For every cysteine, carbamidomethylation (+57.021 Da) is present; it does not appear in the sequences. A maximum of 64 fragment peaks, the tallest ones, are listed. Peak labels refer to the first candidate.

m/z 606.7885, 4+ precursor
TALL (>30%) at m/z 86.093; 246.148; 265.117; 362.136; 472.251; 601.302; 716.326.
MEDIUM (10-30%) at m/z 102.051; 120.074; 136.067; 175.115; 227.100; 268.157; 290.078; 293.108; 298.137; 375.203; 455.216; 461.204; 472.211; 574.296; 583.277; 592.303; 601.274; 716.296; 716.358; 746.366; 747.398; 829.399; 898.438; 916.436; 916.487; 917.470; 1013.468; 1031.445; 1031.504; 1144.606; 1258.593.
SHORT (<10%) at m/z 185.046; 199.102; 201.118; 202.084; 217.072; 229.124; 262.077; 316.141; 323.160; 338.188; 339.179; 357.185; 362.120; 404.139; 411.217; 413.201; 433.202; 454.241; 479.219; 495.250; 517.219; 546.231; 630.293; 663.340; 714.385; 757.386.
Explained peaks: y(3) = 375.203; y(4) = 472.251; y(5) = 601.302; y(6) = 716.326; y(7) = 829.399; y(8) = 916.436; y(9) = 1031.445; y(11) = 1258.593; b(2) = 293.108; b(4) = 479.219; b(5) = 592.303; b(6) = 663.340; y(3)-H2O = 357.185; y(4)-H2O = 454.241; y(5)-H2O = 583.277; y(8)-H2O = 898.438; y(9)-H2O = 1013.468; b(3)-H2O = 362.136; b(4)-H2O = 461.204; b(5)-H2O = 574.296; b(7)-H2O = 746.366; a(2) = 265.117; int(LDEP) = 455.216
Candidate: YESVIATLCENLDSLDEPEAR, confident
Chemical formula: C102H162N26O40S
Calculated mass: 2423.1162 Da
Matched intensity: 51%
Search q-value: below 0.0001
From protein: AP-1 complex subunit beta-1 (AP1B1, Q10567)
Residues: 425-445
Neutral mass: 2423.125 Da
Order not fixed by the main ion series: Y1-E2, S3-V4, T7-E10, N11-L12, E19-R21

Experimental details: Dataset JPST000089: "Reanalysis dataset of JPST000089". The specimen is from Homo sapiens. Digestion protease: trypsin. The instrument in this experiment was TripleTOF 5600.